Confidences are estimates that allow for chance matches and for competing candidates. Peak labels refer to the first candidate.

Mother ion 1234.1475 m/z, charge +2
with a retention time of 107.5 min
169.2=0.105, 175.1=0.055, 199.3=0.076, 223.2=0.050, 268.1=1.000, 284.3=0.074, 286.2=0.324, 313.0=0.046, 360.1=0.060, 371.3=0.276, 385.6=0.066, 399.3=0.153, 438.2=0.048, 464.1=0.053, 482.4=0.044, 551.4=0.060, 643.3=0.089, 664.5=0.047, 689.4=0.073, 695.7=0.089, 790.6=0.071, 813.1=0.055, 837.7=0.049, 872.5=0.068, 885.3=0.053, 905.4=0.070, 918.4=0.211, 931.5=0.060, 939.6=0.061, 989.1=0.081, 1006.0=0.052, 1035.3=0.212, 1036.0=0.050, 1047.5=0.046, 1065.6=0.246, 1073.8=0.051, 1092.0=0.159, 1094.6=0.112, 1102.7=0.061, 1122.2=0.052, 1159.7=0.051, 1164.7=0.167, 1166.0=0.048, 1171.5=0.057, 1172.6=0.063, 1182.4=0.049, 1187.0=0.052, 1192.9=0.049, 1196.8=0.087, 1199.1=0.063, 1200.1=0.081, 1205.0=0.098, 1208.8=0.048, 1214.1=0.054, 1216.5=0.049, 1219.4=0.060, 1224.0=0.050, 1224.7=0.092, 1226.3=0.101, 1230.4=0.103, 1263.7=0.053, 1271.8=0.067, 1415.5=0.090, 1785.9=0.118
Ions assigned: y1 (175.1), y6 (689.4), y7 (790.6), y9 (918.4), y10 (1065.6), y11 (1164.7), y12 (1263.7), y16 (1785.9), y19^2+ (1035.3), y20^2+ (1092.0), b3 (286.2), b4 (399.3), y10-H2O (1047.5), b3-H2O (268.1), b7-H2O (664.5), a4 (371.3)
Possible sequences:
  ATIIPVSPFDYVVFGATGDLTQR (90%)
PTMs: none
Molecular formula: C114H175N27O34
Calculated monoisotopic mass: 2466.2795 Da
Error: +0.4 ppm
Bonds covered: 10 of 22
Organism: Methylorubrum extorquens
Measured neutral mass: 2466.280 Da
Residues whose order the peaks leave open: A1-I3, P5-S7, P8-Y11, G15-A16, G18-Q22

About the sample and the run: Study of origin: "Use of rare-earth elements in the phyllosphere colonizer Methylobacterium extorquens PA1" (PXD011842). The sample analysed here came from Methylorubrum extorquens PA1. Sample conditions: strain: PA1; material: bacterial cells. Digested with trypsin. MS2 spectra: HCD, acquired on Orbitrap Fusion. Expect fragment mass errors of up to 0.5 m/z.